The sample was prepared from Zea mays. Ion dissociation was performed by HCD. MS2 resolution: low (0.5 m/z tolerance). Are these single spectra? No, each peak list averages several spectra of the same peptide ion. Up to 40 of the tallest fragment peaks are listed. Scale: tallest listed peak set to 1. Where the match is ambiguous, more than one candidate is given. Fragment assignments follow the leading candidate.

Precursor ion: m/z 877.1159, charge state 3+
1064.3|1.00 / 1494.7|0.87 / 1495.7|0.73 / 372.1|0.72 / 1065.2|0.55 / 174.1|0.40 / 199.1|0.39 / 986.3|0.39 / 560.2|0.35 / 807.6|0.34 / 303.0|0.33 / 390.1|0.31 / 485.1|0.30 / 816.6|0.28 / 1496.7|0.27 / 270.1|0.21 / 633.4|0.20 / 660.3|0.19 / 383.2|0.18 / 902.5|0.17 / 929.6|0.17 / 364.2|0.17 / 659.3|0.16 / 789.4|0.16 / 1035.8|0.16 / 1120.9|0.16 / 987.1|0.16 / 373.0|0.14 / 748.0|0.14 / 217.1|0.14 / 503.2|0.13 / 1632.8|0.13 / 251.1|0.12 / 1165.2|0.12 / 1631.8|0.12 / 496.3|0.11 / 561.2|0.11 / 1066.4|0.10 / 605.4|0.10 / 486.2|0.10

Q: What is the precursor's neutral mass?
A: It is 2628.326 Da, since (m/z − 1.00728) × 3 gives that value.

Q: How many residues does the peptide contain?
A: Number of residues: 22.

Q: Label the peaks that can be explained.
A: 660.3 [y5]; 789.4 [y6]; 902.5 [y7]; 1494.7 [y12]; 748.0 [y12(2+)]; 1631.8 [y13]; 816.6 [y13(2+)]; 929.6 [y15(2+)]; 986.3 [y16(2+)]; 1035.8 [y17(2+)]; 1064.3 [y18(2+)]; 1120.9 [y19(2+)]; 174.1 [b1]; 303.0 [b2]; 390.1 [b3]; 503.2 [b4]; 560.2 [b5]; 659.3 [b6]; 807.6 [y13-H2O(2+)]; 372.1 [b3-H2O]; 485.1 [b4-H2O]; 373.0 [b3-H2O 13C]; 486.2 [b4-H2O 13C]; 561.2 [b5 13C]; 1495.7 [y12 13C]; 1632.8 [y13 13C]

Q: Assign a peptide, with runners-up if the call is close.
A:
  [Acetyl]-MESLGVLLLHPFNAYLEQELDR	99%

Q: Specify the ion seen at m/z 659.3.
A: The ion observed at m/z 659.3 is b6. It represents the first 6 residues (MESLGV), charge 1+.